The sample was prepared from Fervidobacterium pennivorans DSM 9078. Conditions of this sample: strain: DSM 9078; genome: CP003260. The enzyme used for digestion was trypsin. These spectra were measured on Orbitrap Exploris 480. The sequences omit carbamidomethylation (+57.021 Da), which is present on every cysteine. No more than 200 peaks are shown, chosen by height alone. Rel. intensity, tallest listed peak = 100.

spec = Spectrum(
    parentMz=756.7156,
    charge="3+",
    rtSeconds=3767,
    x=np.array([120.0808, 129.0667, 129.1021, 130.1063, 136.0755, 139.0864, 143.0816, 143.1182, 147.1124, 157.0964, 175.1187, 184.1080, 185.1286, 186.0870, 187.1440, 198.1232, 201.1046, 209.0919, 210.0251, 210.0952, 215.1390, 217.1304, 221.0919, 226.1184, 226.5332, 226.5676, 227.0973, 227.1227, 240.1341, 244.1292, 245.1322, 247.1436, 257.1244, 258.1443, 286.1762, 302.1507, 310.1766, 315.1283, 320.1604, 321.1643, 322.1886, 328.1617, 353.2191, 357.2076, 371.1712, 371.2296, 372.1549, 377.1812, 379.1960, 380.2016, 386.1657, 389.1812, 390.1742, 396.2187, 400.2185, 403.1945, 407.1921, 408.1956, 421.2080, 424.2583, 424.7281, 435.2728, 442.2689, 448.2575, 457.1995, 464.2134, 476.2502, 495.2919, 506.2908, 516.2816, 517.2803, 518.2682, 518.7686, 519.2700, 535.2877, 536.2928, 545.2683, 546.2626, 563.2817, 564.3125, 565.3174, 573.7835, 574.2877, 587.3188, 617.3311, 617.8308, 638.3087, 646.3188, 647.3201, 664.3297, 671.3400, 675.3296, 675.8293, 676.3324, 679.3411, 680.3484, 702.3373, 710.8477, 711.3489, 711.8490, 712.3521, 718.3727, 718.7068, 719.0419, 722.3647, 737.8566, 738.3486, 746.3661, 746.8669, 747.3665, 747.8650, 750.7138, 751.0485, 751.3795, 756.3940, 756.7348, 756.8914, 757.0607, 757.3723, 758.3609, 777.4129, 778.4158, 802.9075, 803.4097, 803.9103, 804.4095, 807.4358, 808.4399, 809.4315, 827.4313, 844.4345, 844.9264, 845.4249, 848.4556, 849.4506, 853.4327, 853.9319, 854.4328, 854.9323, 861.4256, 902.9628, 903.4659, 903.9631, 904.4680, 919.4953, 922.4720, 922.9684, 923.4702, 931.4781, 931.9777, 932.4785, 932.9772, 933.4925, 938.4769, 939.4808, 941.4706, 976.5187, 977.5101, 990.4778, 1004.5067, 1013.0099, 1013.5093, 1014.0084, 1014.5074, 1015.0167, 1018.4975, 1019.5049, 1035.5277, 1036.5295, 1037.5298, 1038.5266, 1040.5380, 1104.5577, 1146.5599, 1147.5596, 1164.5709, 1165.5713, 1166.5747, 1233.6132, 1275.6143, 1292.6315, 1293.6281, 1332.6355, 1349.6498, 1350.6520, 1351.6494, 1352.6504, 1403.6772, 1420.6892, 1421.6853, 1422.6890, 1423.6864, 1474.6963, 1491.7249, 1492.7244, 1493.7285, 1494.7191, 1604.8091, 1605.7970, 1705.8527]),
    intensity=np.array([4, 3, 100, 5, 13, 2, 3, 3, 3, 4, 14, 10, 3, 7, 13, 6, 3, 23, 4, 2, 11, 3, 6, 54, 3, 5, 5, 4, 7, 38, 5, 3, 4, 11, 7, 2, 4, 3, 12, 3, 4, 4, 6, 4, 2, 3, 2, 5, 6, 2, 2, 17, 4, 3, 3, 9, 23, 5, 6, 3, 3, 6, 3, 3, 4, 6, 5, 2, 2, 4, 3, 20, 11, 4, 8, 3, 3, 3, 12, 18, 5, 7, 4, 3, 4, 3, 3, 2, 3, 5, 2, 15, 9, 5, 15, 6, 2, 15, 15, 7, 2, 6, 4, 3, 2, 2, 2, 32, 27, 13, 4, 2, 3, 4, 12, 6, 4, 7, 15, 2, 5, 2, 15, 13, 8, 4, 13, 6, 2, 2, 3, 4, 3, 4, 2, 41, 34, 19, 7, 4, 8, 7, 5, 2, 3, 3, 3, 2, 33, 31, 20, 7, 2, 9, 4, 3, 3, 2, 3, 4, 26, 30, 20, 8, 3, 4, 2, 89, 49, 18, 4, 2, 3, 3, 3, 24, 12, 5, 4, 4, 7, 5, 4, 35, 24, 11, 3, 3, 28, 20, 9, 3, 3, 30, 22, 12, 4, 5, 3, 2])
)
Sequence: DKYGVTIAAGQEPMKDEIFR, 99%
Calculated monoisotopic mass: 2267.1256 Da
Error: -0.3 ppm
Matched intensity: 86%
Backbone bonds with an ion: 19 of 19
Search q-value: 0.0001
Organism: Fervidobacterium pennivorans
Observed mass: 2267.125 Da
Marked peaks: 120.0808 Imm-F, 129.0667 internal AG, 129.1021 internal GV-28, 130.1063 internal GV-28 iso1, 136.0755 Imm-Y, 143.0816 internal AA, 157.0964 internal GV, 175.1187 y1, 185.1286 internal IA, 186.0870 internal GQ, 187.1440 internal TI-28, 215.1390 internal TI, 221.0919 internal YG, 226.1184 b2-18, 240.1341 internal GVT-18, 244.1292 b2, 245.1322 b2 iso1, 257.1244 internal AGQ, 258.1443 internal GVT, 286.1762 internal TIA, 315.1283 internal GQE, 320.1604 internal YGV, 321.1643 internal YGV iso1, 322.1886 y2, 328.1617 internal AAGQ, 371.2296 internal GVTI, 379.1960 a3, 380.2016 a3 iso1, 386.1657 internal AGQE, 389.1812 b3-18, 407.1921 b3, 408.1956 b3 iso1, 421.2080 internal YGVT, 424.7281 b8(2+), 435.2728 y3, 448.2575 internal KYGV, 464.2134 b4, 518.2682 y8(2+), 518.7686 y8(2+) iso1, 519.2700 y8(2+) iso2, 535.2877 a5, 536.2928 a5 iso1, 545.2683 b5-18, 563.2817 b5, 564.3125 y4, 565.3174 y4 iso1, 573.7835 y9-18(2+), 574.2877 y9-18(2+) iso1, 638.3087 y10-17(2+), 646.3188 b6-18, 664.3297 b6, 675.3296 y11(2+), 675.8293 y11(2+) iso1, 676.3324 y11(2+) iso2, 679.3411 y5, 680.3484 y5 iso1, 702.3373 y12-17(2+), 710.8477 y12(2+), 711.3489 y12(2+) iso1, 711.8490 y12(2+) iso2, 712.3521 y12(2+) iso3, 718.3727 y19(3+), 718.7068 y19(3+) iso1, 719.0419 y19(3+) iso2, 737.8566 y13-17(2+), 746.3661 y13(2+), 746.8669 y13(2+) iso1, 747.3665 y13(2+) iso2, 747.8650 y13(2+) iso3, 750.7138 parent-18(3+), 751.0485 parent-18(3+) iso1, 751.3795 parent-18(3+) iso2, 777.4129 b7, 778.4158 b7 iso1, 802.9075 y14(2+), 803.4097 y14(2+) iso1, 803.9103 y14(2+) iso2, 804.4095 y14(2+) iso3, 807.4358 y6, 808.4399 y6 iso1, 844.4345 y15-18(2+), 844.9264 y15-17(2+), 845.4249 y15-17(2+) iso1, 848.4556 b8, 853.4327 y15(2+), 853.9319 y15(2+) iso1, 854.4328 y15(2+) iso2, 854.9323 y15(2+) iso3, 902.9628 y16(2+), 903.4659 y16(2+) iso1, 903.9631 y16(2+) iso2, 904.4680 y16(2+) iso3, 919.4953 b9, 922.4720 y17-18(2+), 922.9684 y17-18(2+) iso1, 923.4702 y17-18(2+) iso2, 931.4781 y17(2+), 931.9777 y17(2+) iso1, 932.4785 y17(2+) iso2, 932.9772 y17(2+) iso3, 938.4769 y7, 939.4808 y7 iso1, 1013.0099 y18(2+), 1013.5093 y18(2+) iso1, 1014.0084 y18(2+) iso2, 1014.5074 y18(2+) iso3, 1018.4975 y8-17, 1019.5049 y8-17 iso1, 1035.5277 y8, 1036.5295 y8 iso1, 1037.5298 y8 iso2, 1038.5266 y8 iso3, 1104.5577 b11, 1146.5599 y9-18, 1147.5596 y9-18 iso1, 1164.5709 y9, 1165.5713 y9 iso1, 1166.5747 y9 iso2, 1233.6132 b12, 1275.6143 y10-17, 1292.6315 y10, 1293.6281 y10 iso1, 1332.6355 y11-17, 1349.6498 y11, 1350.6520 y11 iso1, 1351.6494 y11 iso2, 1352.6504 y11 iso3, 1420.6892 y12, 1421.6853 y12 iso1, 1422.6890 y12 iso2, 1423.6864 y12 iso3, 1474.6963 y13-17, 1491.7249 y13, 1492.7244 y13 iso1, 1493.7285 y13 iso2, 1494.7191 y13 iso3, 1604.8091 y14, 1705.8527 y15